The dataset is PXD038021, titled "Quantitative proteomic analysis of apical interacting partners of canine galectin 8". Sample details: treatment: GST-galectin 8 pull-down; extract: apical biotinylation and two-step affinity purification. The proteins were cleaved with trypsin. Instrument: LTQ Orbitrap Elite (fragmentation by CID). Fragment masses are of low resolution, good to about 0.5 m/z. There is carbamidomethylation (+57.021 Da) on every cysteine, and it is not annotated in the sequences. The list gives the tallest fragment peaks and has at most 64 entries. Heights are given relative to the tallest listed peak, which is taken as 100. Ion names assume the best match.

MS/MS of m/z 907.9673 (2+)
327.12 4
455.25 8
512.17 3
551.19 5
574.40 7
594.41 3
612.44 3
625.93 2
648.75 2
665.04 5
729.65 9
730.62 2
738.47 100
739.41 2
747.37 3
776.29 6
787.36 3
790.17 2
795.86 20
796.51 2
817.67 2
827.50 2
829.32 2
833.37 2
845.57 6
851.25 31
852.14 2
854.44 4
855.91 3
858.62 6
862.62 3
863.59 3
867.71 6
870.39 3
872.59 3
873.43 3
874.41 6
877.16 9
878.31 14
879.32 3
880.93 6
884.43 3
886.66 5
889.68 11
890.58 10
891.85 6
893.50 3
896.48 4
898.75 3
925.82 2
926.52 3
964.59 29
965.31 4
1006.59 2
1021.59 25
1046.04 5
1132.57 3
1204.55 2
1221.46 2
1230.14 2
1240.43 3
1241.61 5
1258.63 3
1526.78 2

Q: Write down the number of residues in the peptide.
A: Peptide length = 19 residues.

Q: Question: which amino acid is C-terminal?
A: Lysine (K).

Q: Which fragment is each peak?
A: 455.25 y5-H2O+, 551.19 b6+, 574.40 y6+, 729.65 y16-H2O++, 738.47 y16++, 776.29 b8-H2O+, 795.86 y17++, 833.37 b9-H2O+, 851.25 b9+, 852.14 b9+ 13C, 964.59 y10+, 1021.59 y11+, 1132.57 y12-NH3+, 1241.61 b13+, 1526.78 b16+

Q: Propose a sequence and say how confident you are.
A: [Gln->pyro-Glu]-QLDPGGDQGPPPVTLAAAK - 0.99

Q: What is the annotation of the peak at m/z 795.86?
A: m/z 795.86 is y17++: the last 17 residues (DPGGDQGPPPVTLAAAK), charge 2+.

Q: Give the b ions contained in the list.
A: b6, b9, b13 and b16.